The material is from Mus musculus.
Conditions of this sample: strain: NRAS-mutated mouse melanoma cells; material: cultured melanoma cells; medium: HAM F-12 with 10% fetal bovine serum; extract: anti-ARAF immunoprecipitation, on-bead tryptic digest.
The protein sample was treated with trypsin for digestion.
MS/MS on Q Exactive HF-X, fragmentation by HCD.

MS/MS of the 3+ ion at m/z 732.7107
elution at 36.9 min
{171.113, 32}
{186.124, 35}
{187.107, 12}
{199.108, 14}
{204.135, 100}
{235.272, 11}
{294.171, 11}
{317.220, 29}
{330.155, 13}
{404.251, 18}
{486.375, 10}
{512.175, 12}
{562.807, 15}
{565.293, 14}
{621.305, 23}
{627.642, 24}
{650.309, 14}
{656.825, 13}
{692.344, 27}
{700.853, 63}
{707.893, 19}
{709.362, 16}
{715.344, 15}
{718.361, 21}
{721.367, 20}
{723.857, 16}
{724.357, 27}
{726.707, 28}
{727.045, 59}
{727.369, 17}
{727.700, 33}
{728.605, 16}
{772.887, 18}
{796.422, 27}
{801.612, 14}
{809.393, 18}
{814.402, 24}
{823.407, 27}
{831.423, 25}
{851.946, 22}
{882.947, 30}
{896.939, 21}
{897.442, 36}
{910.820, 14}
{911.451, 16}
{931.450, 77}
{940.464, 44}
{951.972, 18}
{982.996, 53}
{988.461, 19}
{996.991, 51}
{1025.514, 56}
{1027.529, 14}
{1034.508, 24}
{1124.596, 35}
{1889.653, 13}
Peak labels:
ion	m/z
y2 +GK	204.135
y3 +L	317.220
y4 +S	404.251
y8	796.422
y9 +D	911.451
y16^2	851.946
y18^2 +AE	951.972
b2 +HR	294.171
b5 +AEA	565.293
b12^2	700.853
b14^2 +SG	772.887
b15^2 +T	823.407
b16^2 +F	896.939
b17^2 +S	940.464
b18^2 +L	996.991
b19^2 +G	1025.514
y2-H2O	186.124
y2-NH3	187.107
b12-NH3^2	692.344
b15-H2O^2	814.402
b17-H2O^2	931.450
prec-H2O^3	726.707
prec-NH3^3	727.045
internal LG	171.113
b16^2 13C	897.442
Likeliest peptide: HRAEAPPLQREDSGTFSLGK (confident)
Modified residues: none
Formula: C94H150N30O31
Error: +0.9 ppm
Share of listed intensity explained: 59%
Backbone bonds with an ion: 11 of 19
Protein's organism: Mus musculus
Precursor neutral mass: 2195.110 Da